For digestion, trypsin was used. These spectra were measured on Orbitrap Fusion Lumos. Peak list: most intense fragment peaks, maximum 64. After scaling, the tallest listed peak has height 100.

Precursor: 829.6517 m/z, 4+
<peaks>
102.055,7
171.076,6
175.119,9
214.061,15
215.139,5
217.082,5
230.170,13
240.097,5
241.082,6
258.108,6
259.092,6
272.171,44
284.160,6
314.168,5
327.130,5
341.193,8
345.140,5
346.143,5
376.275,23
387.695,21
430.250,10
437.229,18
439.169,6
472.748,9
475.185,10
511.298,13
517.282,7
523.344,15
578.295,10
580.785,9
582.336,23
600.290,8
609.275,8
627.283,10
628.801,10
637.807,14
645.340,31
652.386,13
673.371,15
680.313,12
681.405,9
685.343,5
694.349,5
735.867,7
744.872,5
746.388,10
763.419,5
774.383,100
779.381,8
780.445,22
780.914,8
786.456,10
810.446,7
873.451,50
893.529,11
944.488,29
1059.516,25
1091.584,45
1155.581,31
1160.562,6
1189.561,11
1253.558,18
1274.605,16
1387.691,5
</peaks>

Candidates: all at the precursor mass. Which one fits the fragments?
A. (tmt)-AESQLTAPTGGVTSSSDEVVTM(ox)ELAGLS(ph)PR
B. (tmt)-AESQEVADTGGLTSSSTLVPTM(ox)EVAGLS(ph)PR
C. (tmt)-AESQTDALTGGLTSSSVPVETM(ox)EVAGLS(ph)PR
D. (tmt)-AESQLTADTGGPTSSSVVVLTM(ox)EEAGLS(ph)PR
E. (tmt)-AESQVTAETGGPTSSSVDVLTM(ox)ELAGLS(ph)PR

B. Count of matched b and y ions: 8 for A, 18 for B, 10 for C, 8 for D and 8 for E.

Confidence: 0.99
Fragment assignments: 102.055 is imm E; 175.119 is y_1; 215.139 is internal LT; 217.082 is internal ES; 230.170 is tag ion; 240.097 is internal QE-H2O; 258.108 is internal QE; 272.171 is y_2; 327.130 is internal ESQ-H2O; 341.193 is y_3-H3PO4; 345.140 is internal ESQ; 346.143 is internal PTM(ox); 430.250 is b_2; 439.169 is y_3; 475.185 is internal PTM(ox)E; 511.298 is y_5-H3PO4; 517.282 is b_3; 578.295 is y_11-H3PO4²⁺; 582.336 is y_6-H3PO4; 609.275 is y_5; 627.283 is y_11²⁺; 645.340 is b_4; 680.313 is y_6; 681.405 is y_7-H3PO4; 746.388 is a_5; 774.383 is b_5; 779.381 is y_7; 810.446 is y_8-H3PO4; 873.451 is b_6; 944.488 is b_7; 1059.516 is b_8; 1155.581 is y_11-H3PO4; 1160.562 is b_9; 1189.561 is y_11-CH4SO; 1253.558 is y_11; 1274.605 is b_11; 1387.691 is b_12